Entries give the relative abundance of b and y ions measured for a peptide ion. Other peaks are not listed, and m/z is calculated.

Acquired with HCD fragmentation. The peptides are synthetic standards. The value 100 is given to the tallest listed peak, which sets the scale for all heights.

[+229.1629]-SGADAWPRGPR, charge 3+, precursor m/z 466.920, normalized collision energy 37
175.119 11 y1
272.172 2 y2
291.677 15 y5²⁺
317.202 3 b1
329.193 11 y3
374.224 4 b2
384.717 4 y6²⁺
420.235 100 y7²⁺
445.261 9 b3
477.749 1 y8²⁺
535.783 2 b8²⁺
541.778 5 y10²⁺
560.288 90 b4
564.293 1 b9²⁺
582.347 10 y5
612.820 5 b10²⁺
631.325 37 b5
817.404 4 b6

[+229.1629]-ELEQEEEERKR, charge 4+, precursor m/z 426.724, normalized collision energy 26
175.119 12 y1
294.682 6 y4²⁺
359.213 78 b1
368.520 3 y8³⁺
423.725 41 y6²⁺
459.315 2 y3
472.297 100 b2
488.246 86 y7²⁺
552.276 78 y8²⁺
601.339 39 b3
616.797 7 y9²⁺
729.398 5 b4

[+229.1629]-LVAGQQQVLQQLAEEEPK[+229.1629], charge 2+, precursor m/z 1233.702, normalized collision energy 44
343.254 100 b1
376.276 25 y1
442.323 68 b2
473.328 100 y2
513.360 41 b3
570.381 27 b4
602.371 6 y3
698.440 37 b5
731.414 7 y4
826.498 27 b6
860.456 4 y5
931.493 5 y6
954.557 33 b7
1044.578 2 y7
1053.625 15 b8
1166.709 6 b9
1294.768 2 b10

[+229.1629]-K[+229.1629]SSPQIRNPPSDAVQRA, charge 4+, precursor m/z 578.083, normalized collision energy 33
419.268 33 b7³⁺
457.282 67 b8³⁺
544.320 33 y5
589.337 100 b12³⁺

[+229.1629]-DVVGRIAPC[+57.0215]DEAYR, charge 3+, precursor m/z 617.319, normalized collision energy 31
175.119 39 y1
338.182 2 y2
345.197 15 b1
378.732 35 b5²⁺
409.219 21 y3
435.274 5 b6²⁺
444.266 9 b2
455.690 24 y7²⁺
470.793 16 b7²⁺
491.208 4 y8²⁺
519.319 1 b8²⁺
538.262 51 y4
543.334 15 b3
599.334 6 b9²⁺
600.355 4 b4
654.312 4 y11²⁺
656.848 100 b10²⁺
703.846 7 y12²⁺
721.369 48 b11²⁺
753.380 26 y13²⁺
756.888 50 b12²⁺
813.320 6 y6
838.419 30 b13²⁺
910.372 43 y7
940.578 2 b7
981.409 13 y8
1094.494 14 y9

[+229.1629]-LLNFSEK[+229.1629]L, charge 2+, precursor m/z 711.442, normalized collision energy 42
132.102 1 y1
343.254 100 b1
456.338 43 b2
489.360 36 y2
570.381 43 b3
618.402 14 y3
645.895 4 b7²⁺
705.434 21 y4
717.450 18 b4
804.482 12 b5
852.503 13 y5
933.524 13 b6
966.546 18 y6
1079.630 16 y7

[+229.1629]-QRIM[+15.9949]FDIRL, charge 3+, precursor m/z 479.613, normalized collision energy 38
120.081 15 Imm-F
132.102 5 y1
257.669 15 b2²⁺
288.203 100 y2
358.229 10 b1
387.728 2 b4²⁺
401.287 100 y3
461.263 2 b5²⁺
516.314 10 y4
518.776 54 b6²⁺
575.318 3 b7²⁺
663.382 10 y5
810.418 2 y6

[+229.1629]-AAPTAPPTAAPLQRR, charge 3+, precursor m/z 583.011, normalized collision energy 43
175.119 49 y1
301.207 47 b1
331.220 3 y2
335.211 14 y5²⁺
370.730 6 y6²⁺
372.244 100 b2
406.248 3 y7²⁺
456.772 2 y8²⁺
459.279 2 y3
469.297 6 b3
505.299 18 y9²⁺
553.825 26 y10²⁺
570.345 59 b4
572.363 2 y4
589.344 3 y11²⁺
641.382 69 b5
669.415 11 y5
688.394 6 y13²⁺
723.912 2 y14²⁺
738.435 3 b6
740.453 4 y6
811.490 4 y7
835.488 7 b7
912.537 4 y8
1009.590 8 y9
1106.643 4 y10

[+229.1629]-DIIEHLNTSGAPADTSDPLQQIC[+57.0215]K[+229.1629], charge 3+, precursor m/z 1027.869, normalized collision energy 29
345.197 8 b1
376.276 35 y1
419.237 41 b5²⁺
458.281 11 b2
475.779 19 b6²⁺
532.801 38 b7²⁺
536.306 68 y2
558.326 16 y7²⁺
571.365 16 b3
583.324 14 b8²⁺
626.840 5 b9²⁺
649.390 41 y3
655.351 38 b10²⁺
690.870 51 b11²⁺
700.408 51 b4
739.396 3 b12²⁺
774.915 5 b13²⁺
777.449 51 y4
832.428 14 b14²⁺
837.467 41 b5
851.438 19 y13²⁺
882.952 5 b15²⁺
905.508 32 y5
950.551 30 b6
983.981 22 b17²⁺
1018.592 11 y6
1064.594 16 b7
1089.050 5 b19²⁺
1115.644 100 y7
1153.079 3 b20²⁺
1165.641 8 b8
1230.671 16 y8
1252.673 5 b9
1309.695 14 b10
1317.703 14 y9
1380.732 46 b11
1418.751 16 y10
1533.778 8 y11
1604.815 5 y12
1663.849 3 b14
1701.868 27 y13
1966.956 5 b17

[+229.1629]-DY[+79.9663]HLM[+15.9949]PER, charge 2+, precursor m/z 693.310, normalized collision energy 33
175.119 81 y1
304.162 3 y2
345.197 44 b1
401.214 100 y3
419.689 5 b4²⁺
493.206 15 b5²⁺
521.215 3 y7²⁺
548.250 14 y4
588.227 10 b2
606.254 9 b7²⁺
725.286 21 b3
798.393 3 y6
838.370 29 b4
985.405 28 b5
1041.422 8 y7
1211.500 13 b7

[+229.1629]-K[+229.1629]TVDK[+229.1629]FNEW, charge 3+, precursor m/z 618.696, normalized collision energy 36
205.097 12 y1
294.218 18 b1²⁺
344.742 22 b2²⁺
394.276 14 b3²⁺
451.789 100 b4²⁺
630.418 15 b5²⁺
688.476 6 b2
703.952 5 b6²⁺
760.974 17 b7²⁺
787.544 5 b3
825.495 13 b8²⁺
902.571 34 b4
952.509 46 y5
1067.536 20 y6
1166.604 6 y7
1267.652 14 y8